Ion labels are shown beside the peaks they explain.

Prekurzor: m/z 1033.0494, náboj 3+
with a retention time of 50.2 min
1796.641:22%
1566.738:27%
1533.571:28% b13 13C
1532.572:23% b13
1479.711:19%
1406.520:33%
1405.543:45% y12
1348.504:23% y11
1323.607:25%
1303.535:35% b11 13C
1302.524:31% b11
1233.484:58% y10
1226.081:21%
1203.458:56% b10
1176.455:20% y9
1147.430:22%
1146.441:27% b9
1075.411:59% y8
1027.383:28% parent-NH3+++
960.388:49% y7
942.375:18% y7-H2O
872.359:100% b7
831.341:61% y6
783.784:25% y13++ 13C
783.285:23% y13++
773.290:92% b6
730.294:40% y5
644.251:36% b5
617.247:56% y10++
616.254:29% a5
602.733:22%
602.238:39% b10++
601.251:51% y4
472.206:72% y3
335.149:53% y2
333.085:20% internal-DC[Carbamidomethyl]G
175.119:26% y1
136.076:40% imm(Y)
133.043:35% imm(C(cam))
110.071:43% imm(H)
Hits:
* C[Pyro-carbamidomethyl]IYSHEVC[Carbamidomethyl]NGVDDC[Carbamidomethyl]GDGTDETEEHC[Carbamidomethyl]R | likely

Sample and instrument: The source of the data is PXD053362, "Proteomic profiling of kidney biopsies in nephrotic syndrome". Sample origin: Homo sapiens. Conditions of this sample: material: laser-microdissected kidney biopsy tissue (FFPE); clinical group: idiopathic nephrotic syndrome. Cleaved with trypsin. Recorded with HCD fragmentation (instrument: Orbitrap Exploris 480).